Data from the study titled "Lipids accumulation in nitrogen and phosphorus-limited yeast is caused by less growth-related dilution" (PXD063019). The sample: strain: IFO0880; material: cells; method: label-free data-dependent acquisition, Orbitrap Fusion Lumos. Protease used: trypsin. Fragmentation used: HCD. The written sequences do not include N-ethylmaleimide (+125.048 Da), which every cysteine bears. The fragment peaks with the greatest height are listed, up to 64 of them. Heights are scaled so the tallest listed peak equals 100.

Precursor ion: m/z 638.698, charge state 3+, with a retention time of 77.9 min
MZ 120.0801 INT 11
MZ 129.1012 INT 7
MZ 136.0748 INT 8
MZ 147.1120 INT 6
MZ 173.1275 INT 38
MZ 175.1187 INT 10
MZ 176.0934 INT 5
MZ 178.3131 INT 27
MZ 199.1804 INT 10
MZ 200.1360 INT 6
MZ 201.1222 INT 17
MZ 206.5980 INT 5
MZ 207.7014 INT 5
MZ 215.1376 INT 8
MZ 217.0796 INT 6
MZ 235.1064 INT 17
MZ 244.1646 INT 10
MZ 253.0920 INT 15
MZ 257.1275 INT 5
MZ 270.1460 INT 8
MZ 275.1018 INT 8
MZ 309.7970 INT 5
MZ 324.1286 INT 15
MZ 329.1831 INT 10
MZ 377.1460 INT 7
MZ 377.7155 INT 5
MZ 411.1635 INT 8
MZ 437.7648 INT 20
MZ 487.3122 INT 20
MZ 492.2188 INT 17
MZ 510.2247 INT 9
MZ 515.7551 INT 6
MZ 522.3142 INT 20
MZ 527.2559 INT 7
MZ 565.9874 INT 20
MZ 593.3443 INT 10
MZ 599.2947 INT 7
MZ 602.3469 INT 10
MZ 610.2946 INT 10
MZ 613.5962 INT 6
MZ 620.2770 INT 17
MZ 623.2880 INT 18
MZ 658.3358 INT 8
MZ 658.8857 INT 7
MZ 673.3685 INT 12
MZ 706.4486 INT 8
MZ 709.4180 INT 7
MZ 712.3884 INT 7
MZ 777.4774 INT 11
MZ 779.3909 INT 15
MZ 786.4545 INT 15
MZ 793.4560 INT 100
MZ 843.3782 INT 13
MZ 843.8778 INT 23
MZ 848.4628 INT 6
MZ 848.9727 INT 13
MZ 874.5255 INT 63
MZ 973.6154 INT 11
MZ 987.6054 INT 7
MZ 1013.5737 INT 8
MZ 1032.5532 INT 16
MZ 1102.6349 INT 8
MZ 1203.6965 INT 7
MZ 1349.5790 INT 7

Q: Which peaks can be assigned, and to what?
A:
y1: 175.1187
y4: 522.3142
y5: 593.3443
y6: 706.4486
y7: 777.4774
y8: 874.5255
y8²⁺: 437.7648
y9: 987.6054
y10: 1102.6349
y11: 1203.6965
y11²⁺: 602.3469
y12²⁺: 658.8857
y13²⁺: 709.4180
y15²⁺: 793.4560
b2: 201.1222
b3: 329.1831
y16-NH3²⁺: 848.9727
a2: 173.1275
int(TL): 215.1376
int(TD): 217.0796
int(PAT): 270.1460

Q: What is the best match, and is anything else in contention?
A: SIQPATLTDLPALAPIHR, very high, 99%

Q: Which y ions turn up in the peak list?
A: y1, y4, y5, y6, y7, y8, y9, y10, y11, y12, y13 and y15.

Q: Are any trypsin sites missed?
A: No.